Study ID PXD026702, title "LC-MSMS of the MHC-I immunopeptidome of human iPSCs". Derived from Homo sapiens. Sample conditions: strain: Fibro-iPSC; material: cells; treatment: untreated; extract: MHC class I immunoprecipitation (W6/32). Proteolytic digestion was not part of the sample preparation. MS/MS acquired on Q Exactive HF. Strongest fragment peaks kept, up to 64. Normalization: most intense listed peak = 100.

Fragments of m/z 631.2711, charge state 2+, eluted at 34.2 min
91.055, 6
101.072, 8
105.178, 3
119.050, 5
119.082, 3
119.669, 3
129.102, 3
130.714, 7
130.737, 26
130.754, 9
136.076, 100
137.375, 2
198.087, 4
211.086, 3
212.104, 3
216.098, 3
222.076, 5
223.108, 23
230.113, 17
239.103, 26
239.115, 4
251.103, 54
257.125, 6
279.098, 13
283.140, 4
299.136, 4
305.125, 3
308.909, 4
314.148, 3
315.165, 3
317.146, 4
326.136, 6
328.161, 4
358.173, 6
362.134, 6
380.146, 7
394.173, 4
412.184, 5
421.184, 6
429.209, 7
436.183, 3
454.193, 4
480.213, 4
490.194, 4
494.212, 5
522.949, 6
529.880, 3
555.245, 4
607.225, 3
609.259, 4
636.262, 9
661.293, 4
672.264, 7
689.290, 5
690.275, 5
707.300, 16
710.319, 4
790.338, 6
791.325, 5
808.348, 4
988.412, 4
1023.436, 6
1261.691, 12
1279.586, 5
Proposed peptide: DYTQQATQSYG (0.99)
Modifications: none
Calculated monoisotopic mass: 1260.5259 Da
Precursor error: +1.4 ppm
Matched intensity: 64%
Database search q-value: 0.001
Protein match: RNA-binding protein FUS (FUS, P35637)
Precursor neutral mass: 1260.528 Da
Residues the ladder does not order: D1-Y2, Y10-G11
Fragment annotation:
101.072  imm Q
136.076  imm Y
198.087  internal QS-H2O
212.104  internal TQ-H2O
216.098  internal QS
230.113  internal TQ
239.103  y2
251.103  a2
257.125  internal QQ
279.098  b2
299.136  internal TQS-H2O
317.146  internal TQS
326.136  y3
328.161  internal QQA
358.173  internal TQQ
362.134  b3-H2O
380.146  b3
429.209  internal TQQA
436.183  y4-H2O
454.193  y4
490.194  b4-H2O
555.245  y5
636.262  b5
689.290  b6-H2O
690.275  b6-NH3
707.300  b6
790.338  b7-H2O
791.325  b7-NH3
808.348  b7
1023.436  b9